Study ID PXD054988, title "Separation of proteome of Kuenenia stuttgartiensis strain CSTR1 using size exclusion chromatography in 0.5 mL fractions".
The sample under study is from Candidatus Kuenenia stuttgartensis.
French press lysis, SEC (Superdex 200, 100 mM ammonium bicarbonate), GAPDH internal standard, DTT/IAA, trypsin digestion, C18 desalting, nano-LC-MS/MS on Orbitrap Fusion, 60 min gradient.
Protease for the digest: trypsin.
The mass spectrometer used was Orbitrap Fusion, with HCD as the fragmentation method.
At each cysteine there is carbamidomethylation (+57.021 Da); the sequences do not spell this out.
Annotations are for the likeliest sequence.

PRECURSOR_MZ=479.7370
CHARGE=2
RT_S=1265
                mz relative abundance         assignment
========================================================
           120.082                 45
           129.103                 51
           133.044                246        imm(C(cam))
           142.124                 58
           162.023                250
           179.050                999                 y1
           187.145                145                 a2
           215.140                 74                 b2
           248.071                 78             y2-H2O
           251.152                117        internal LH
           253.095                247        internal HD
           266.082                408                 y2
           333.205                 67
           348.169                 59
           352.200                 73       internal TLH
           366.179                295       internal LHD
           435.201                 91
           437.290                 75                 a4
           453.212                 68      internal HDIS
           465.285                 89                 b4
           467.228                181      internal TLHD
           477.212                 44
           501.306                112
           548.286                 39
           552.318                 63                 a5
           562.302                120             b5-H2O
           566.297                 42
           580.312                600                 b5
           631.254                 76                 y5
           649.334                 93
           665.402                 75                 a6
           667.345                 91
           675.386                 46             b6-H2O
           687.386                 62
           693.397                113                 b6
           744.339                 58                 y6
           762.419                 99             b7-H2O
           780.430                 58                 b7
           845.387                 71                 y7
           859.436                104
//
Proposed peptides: {"LTLHDISC": "99%"}
Mods: only the fixed ones
Molecular formula: C40H67N11O14S
Theoretical neutral mass: 957.4590 Da
Precursor mass error: +0.5 ppm
From protein: 3-oxoacyl-(Acyl-carrier-protein) synthase, KASII (KsCSTR_20960, A0A6G7GPN6)
Protein positions: 292-299
Cleavage: one end was not made by the enzyme
Residues the ladder does not order: none